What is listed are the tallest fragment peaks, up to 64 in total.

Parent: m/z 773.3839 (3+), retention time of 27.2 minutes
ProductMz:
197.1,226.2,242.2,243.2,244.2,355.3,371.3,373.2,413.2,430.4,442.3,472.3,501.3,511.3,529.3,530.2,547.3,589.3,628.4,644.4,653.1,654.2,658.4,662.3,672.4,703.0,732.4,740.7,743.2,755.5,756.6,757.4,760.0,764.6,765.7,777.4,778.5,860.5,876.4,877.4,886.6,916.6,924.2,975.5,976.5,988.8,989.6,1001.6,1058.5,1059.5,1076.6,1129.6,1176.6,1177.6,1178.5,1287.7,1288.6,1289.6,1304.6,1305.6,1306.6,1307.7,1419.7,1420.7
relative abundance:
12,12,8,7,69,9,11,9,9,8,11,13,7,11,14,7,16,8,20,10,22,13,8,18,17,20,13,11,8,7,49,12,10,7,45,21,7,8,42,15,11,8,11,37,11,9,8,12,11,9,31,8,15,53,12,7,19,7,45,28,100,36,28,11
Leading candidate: VDKEDTIIVEGSGN[Deamidated]KEAVEER
Confidence: moderate
Runners-up: none
Precursor neutral mass: 2317.130 Da
Fragment matches:
m/z 732.4: y6
m/z 860.5: y7
m/z 975.5: y8
m/z 1176.6: y11
m/z 589.3: y11²⁺
m/z 703.0: y13²⁺
m/z 924.2: y17²⁺
m/z 988.8: y18²⁺
m/z 740.7: y20³⁺
m/z 472.3: b4
m/z 672.4: b13²⁺
m/z 1287.7: y12-H2O
m/z 1288.6: y12-NH3
m/z 197.1: b2-H2O
m/z 886.6: a8
m/z 976.5: y8 M+1
m/z 1289.6: y12-NH3 M+1

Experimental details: Recorded for this sample: organism: enrichment culture (Acetobacterium wieringae and Comamonas sp.); material: cells; medium: H2/bicarbonate minimal medium; treatment: no isoprene; time: 10 days. enzyme=trypsin. Instrument: Orbitrap Fusion Lumos, HCD. Fragment masses are of low resolution, good to about 0.5 m/z.